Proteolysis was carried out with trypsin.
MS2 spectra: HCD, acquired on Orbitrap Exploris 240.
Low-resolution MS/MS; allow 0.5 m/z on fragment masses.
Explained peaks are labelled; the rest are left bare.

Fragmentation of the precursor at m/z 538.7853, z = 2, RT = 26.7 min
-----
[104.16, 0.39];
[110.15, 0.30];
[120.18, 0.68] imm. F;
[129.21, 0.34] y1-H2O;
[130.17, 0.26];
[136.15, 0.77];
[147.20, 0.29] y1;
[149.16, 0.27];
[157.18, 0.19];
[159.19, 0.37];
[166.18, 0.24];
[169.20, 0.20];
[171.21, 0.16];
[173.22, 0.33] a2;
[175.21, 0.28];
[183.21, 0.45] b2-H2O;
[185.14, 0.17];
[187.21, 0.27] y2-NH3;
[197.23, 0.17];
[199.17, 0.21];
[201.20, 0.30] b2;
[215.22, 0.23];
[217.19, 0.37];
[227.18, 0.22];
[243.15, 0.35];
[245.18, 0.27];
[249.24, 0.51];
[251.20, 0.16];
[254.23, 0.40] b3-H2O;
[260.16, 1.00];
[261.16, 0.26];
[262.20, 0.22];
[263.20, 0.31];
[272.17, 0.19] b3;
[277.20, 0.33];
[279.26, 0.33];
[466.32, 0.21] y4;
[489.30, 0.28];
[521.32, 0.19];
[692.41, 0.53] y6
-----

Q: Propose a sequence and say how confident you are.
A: ISALPEFDGK
Confidence in the match: 99%

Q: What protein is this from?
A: Heat shock protein 83 (412150, A0A7M7R608), residues 582 to 591.